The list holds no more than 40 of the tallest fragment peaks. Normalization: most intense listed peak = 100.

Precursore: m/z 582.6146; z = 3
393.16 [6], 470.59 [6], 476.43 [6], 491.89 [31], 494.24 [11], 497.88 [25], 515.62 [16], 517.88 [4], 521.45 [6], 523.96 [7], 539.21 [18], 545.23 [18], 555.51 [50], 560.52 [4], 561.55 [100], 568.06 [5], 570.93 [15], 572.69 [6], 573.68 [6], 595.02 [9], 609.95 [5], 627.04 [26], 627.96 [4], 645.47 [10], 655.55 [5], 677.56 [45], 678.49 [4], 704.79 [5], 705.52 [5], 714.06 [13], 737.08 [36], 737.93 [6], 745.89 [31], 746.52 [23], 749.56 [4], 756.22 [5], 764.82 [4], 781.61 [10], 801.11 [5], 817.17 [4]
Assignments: 627.04 y10²⁺ | 677.56 y11²⁺ +T | 745.89 y12²⁺ +H | 497.88 y12³⁺ | 781.61 y13²⁺ +A | 545.23 y14³⁺ +A | 393.16 b4 | 494.24 b5 +T | 609.95 b11²⁺ | 764.82 b13²⁺ +YM(+15.99)
Assignment: (+42.01)-AAAHTPREENVYM(+15.99)AK
ID confidence: near certain
Runners-up: none
Theoretical neutral mass: 1744.8203 Da
Backbone bonds with an ion: 7 of 14
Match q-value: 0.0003
Order not shown by the fragments: P6-V11, Y12-M13, A14-K15

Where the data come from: The analysed material came from Lathyrus oleraceus. Roots ground frozen, phenol extraction with methanol/ammonium acetate precipitation, TCEP/iodoacetamide, trypsin digestion, C18 stage-tip cleanup; label-free nanoLC (PepMap C18) DDA on LTQ-Orbitrap XL. Sample conditions: strain: k-3358 (low responsive); material: root; treatment: non-inoculated control; time: 4 weeks growth; medium: non-sterile soil. The digesting enzyme was trypsin. Fragmentation mode: CID. Expect fragment mass errors of up to 0.5 m/z.